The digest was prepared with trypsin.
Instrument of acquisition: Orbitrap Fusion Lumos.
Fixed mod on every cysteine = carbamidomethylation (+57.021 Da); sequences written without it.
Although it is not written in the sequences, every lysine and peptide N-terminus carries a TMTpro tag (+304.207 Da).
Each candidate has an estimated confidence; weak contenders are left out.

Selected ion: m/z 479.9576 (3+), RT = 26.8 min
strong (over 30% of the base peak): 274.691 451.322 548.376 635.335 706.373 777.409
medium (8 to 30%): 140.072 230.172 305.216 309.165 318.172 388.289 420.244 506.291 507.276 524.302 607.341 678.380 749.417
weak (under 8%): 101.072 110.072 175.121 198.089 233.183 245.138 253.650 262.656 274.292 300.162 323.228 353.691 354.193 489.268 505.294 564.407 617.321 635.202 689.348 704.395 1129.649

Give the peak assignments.
548.376	y2
635.335	b3
706.373	b4
451.322	y1
274.691	y2^2
777.409	b5
420.244	b1
507.276	b2
607.341	a3
305.216	whole tag
678.380	a4
749.417	a5
101.072	imm(Q)
489.268	b2-18
617.321	b3-18
689.348	b4-17

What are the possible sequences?
DSQAALPK
ID confidence: firm

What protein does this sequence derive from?
Drebrin (Dbn1, Q9QXS6), residues 72 to 79.